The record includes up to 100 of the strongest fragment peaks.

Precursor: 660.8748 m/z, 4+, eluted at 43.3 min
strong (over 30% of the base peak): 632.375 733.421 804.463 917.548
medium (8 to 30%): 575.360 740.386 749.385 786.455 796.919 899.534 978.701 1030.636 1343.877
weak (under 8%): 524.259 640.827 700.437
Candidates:
* SLVSATGDVFKYQTLIIATGSTVLR, probability 90%
Calculated monoisotopic mass: 2639.4534 Da | Explained intensity: 91% | Bond coverage: 7 of 24 | Neutral mass: 2639.470 Da
Peak assignments: 575.360 = y5; 632.375 = y6; 733.421 = y7; 804.463 = y8; 917.548 = y9; 1030.636 = y10; 749.385 = b14++; 786.455 = y8-H2O; 899.534 = y9-H2O; 740.386 = b14-H2O++; 796.919 = b15-H2O++

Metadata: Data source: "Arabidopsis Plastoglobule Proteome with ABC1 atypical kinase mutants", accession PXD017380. The sample is from Arabidopsis thaliana. Experimental condition: strain: Col-0; time: 2.5 weeks growth; medium: soil, 16 hour photoperiod. The digesting enzyme was trypsin. Source instrument: Q Exactive.